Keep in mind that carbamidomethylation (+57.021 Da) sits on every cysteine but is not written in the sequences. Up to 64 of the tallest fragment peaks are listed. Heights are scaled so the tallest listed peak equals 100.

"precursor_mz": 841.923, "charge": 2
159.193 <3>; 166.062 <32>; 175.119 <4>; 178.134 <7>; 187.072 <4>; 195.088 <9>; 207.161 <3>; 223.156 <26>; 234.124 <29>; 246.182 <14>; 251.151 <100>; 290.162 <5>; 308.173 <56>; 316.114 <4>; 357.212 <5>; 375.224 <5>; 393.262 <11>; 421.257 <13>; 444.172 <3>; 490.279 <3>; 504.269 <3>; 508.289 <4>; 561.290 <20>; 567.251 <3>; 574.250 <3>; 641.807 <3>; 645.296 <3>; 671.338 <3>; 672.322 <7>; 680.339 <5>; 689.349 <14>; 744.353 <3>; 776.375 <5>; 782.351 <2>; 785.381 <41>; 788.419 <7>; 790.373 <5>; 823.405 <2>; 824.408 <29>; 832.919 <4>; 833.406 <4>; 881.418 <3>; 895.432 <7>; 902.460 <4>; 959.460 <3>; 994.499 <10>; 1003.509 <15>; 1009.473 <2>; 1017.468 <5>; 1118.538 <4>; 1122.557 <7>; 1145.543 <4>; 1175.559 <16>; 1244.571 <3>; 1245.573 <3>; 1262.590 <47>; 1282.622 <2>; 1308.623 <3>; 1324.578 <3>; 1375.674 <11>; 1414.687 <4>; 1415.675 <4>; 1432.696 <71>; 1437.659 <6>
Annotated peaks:
* 246.182 = y2+ +VK
* 375.224 = y3+ +E
* 504.269 = y4+ +E
* 561.290 = y5+ +G
* 689.349 = y6+ +Q
* 788.419 = y7+ +V
* 902.460 = y8+ +N
* 1003.509 = y9+ +T
* 1118.538 = y10+ +D
* 1175.559 = y11+ +G
* 1262.590 = y12+ +S
* 1375.674 = y13+ +I
* 1432.696 = y14+ +G
* 785.381 = y15++ +H
* 251.151 = b2+ +LH
* 308.173 = b3+ +G
* 421.257 = b4+ +I
* 508.289 = b5+ +S
* 680.339 = b7+ +GD
* 895.432 = b9+ +TN
* 994.499 = b10+ +V
* 1122.557 = b11+ +Q
* 1308.623 = b13+ +GE
* 1437.659 = b14+ +E
* 357.212 = y3-H2O+
* 671.338 = y6-H2O+
* 672.322 = y6-NH3+
* 1244.571 = y12-H2O+
* 1245.573 = y12-NH3+
* 1414.687 = y14-H2O+
* 1415.675 = y14-NH3+
* 776.375 = y15-H2O++
* 290.162 = b3-H2O+
* 490.279 = b5-H2O+
* 223.156 = a2+
* 393.262 = a4+
* 832.919 = prec-H2O++
* 833.406 = prec-NH3++
* 187.072 = int. GE
* 195.088 = int. HG
* 316.114 = int. GEE
* 444.172 = int. QGEE
Best match: LHGISGDTNVQGEEVK
ID confidence: almost certain, 99%
Could also be: none close
Mods: none
Formula: C70H115N21O27
Theoretical neutral mass: 1681.8271 Da
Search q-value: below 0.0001
Protein match: Fructose-1,6-bisphosphatase isozyme 2 (732915, Q1HQ57)
Neutral mass: 1681.831 Da
Order not fixed by the main ion series: V15-K16

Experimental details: Species sampled: Bombyx mori. The sample: material: whole animal; time: pupa, day 3 post-pupation; stage: pupa. The protease here was trypsin. Instrument: Orbitrap Exploris 480; fragmentation: HCD.